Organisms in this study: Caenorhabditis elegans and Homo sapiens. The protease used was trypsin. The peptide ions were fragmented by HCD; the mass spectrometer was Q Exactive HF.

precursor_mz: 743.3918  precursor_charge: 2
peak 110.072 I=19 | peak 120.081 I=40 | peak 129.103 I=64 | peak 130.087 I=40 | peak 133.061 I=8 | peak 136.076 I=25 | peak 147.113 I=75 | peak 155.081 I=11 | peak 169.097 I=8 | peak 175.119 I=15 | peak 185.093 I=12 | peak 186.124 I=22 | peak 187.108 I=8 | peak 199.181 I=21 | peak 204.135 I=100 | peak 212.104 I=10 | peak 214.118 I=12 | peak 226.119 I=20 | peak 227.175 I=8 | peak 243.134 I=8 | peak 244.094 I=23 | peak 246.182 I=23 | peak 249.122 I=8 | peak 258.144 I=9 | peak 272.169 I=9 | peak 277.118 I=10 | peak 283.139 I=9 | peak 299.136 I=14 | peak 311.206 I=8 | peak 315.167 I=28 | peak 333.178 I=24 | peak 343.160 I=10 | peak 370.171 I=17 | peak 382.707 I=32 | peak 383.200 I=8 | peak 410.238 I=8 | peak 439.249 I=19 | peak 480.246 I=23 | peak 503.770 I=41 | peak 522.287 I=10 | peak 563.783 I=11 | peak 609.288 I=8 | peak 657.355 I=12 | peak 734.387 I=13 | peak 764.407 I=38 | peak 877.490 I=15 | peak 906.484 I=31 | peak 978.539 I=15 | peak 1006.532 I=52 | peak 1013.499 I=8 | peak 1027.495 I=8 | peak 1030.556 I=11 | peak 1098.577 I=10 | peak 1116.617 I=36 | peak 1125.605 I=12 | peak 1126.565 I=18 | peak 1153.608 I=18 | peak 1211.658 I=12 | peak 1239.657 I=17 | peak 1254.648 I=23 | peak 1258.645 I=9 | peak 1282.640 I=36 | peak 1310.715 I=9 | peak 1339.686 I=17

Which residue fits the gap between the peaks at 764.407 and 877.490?
Between the peaks lies a gap of 113.083, matching leucine or isoleucine (L/I), for which the residue mass is 113.084.

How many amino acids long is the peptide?
Its length is 12 residues.

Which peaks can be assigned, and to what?
110.072 immonium H; 120.081 immonium F; 129.103 y1-18; 130.087 y1-17; 147.113 y1; 186.124 y2-18; 187.108 y2-17; 204.135 y2; 243.134 internal-EL; 249.122 internal-EF-28; 277.118 internal-EF; 315.167 y3-18; 333.178 y3; 382.707 b6^2; 439.249 b7^2; 480.246 y4; 503.770 b8^2; 609.288 y5; 734.387 precursor-18^2; 764.407 b6; 877.490 b7; 978.539 a8; 1006.532 b8; 1125.605 a9; 1153.608 b9; 1254.648 a10; 1282.640 b10

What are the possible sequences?
RVHELEIEFEGK
Match confidence: 99%

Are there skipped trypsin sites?
The peptide has 1, after R1.

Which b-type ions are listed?
b6, b7, b8, b9 and b10.

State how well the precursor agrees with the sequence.
The calculated m/z is 743.3884, so the error is +4.5 ppm.